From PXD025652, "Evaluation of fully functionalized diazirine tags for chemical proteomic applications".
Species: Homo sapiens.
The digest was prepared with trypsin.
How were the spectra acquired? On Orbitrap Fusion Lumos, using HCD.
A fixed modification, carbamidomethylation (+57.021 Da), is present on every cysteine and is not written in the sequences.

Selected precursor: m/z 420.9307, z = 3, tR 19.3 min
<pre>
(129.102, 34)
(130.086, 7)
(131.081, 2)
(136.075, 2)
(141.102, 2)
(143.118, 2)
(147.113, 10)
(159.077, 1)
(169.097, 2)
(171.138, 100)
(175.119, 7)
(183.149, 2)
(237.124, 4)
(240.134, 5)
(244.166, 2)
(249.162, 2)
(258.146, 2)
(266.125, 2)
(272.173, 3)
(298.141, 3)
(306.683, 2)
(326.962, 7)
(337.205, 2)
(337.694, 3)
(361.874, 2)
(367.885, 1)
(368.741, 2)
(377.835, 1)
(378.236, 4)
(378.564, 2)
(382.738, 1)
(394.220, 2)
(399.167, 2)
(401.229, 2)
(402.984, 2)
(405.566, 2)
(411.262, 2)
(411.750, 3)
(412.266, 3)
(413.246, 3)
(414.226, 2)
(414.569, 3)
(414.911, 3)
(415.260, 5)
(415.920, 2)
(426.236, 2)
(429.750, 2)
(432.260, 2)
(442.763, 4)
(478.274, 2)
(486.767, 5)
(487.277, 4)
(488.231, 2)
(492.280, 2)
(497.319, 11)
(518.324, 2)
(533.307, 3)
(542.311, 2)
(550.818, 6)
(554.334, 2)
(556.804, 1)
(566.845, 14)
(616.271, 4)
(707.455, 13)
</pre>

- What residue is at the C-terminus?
  R, arginine.

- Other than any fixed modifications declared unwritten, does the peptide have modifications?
  No reportable modification.

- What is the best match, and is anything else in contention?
  KPAEKPLPKPR
Confidence in the match: firm

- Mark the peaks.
  y(1) (175.119) | y(4) 2+ (249.162) | y(2) (272.173) | y(10) 3+ (378.236) | b(7) 2+ (382.738) | precursor-NH3 3+ (415.260) | b(4) (426.236) | y(4) (497.319) | y(9) 2+ (518.324) | b(5) (554.334) | y(10) 2+ (566.845) | y(6) (707.455)